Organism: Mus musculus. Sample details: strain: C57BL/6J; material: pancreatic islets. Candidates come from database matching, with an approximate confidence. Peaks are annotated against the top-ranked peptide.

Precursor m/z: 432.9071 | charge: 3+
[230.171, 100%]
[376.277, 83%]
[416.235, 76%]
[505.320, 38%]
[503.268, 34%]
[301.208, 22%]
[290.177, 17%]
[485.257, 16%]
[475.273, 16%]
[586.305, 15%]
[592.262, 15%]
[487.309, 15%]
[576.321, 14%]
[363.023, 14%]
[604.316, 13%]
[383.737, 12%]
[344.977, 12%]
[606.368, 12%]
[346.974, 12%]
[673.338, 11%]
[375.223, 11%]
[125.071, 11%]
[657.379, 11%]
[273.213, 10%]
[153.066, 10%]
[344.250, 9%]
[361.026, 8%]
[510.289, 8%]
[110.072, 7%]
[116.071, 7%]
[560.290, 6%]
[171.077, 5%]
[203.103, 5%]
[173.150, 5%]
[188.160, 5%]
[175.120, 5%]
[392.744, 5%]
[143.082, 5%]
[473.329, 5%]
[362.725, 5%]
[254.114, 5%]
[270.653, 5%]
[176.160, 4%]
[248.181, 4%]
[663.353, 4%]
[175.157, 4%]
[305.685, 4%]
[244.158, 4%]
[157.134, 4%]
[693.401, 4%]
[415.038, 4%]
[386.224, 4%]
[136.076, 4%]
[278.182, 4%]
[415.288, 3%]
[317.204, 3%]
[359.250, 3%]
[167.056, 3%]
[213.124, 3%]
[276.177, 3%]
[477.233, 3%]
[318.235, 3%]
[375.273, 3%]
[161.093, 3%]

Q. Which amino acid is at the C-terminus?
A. Lysine, symbol K.

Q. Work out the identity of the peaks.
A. 230.171 -> intact tag, 244.158 -> y2-H2O 2+, 273.213 -> a1, 301.208 -> b1, 359.250 -> y1-NH3, 376.277 -> y1, 416.235 -> b2, 475.273 -> a3, 485.257 -> b3-H2O, 487.309 -> y2-H2O, 503.268 -> b3, 505.320 -> y2, 576.321 -> a4, 586.305 -> b4-H2O, 604.316 -> b4, 606.368 -> y3, 673.338 -> b5-H2O, 693.401 -> y4

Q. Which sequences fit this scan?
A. [+229.1629]-AN[+0.9840]STSTEK[+229.1629], probability 99%

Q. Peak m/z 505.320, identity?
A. Assignment for m/z 505.320: y2, i.e. the last 2 residues (EK), charge 1+.